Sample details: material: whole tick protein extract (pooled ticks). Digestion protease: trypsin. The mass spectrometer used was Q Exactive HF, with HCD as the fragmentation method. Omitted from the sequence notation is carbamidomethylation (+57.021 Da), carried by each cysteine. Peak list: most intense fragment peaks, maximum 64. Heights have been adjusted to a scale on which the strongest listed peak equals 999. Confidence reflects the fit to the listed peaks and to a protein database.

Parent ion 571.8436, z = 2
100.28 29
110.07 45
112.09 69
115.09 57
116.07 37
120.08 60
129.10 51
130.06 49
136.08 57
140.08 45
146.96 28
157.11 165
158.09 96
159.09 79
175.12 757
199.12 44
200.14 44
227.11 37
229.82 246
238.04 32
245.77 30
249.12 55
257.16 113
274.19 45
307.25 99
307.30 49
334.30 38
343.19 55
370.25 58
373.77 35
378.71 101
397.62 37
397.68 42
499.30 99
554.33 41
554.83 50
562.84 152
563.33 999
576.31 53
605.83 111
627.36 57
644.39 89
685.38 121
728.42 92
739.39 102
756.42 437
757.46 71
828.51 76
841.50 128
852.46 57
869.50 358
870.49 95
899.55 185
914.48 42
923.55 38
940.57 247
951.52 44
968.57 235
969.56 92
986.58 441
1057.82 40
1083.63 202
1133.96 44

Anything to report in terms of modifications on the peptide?
No modifications to list.

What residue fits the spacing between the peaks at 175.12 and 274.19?
The gap amounts to 99.07; the matching residue is valine (V) at residue mass 99.07.

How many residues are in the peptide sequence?
10 residues in total.

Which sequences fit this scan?
RSAALWALVR
Est. probability: 0.99

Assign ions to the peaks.
prec-NH3++ (563.33), y1 (175.12), y9 (986.58), b7 (756.42), b8 (869.50), a9 (940.57), b9 (968.57), y8 (899.55), y1-H2O (157.11), prec-H2O++ (562.84), a8 (841.50), b6 (685.38), y2-NH3 (257.16), b7-NH3 (739.39), b7++ (378.71), b5 (499.30), y1-NH3 (158.09), y9-NH3 (969.56), a7 (728.42), y5 (644.39), imm. W (159.09), y7 (828.51), imm. R-NH3 (112.09), y3-NH3 (370.25), y5-NH3 (627.36), b6++ (343.19), y2 (274.19), b2-NH3 (227.11)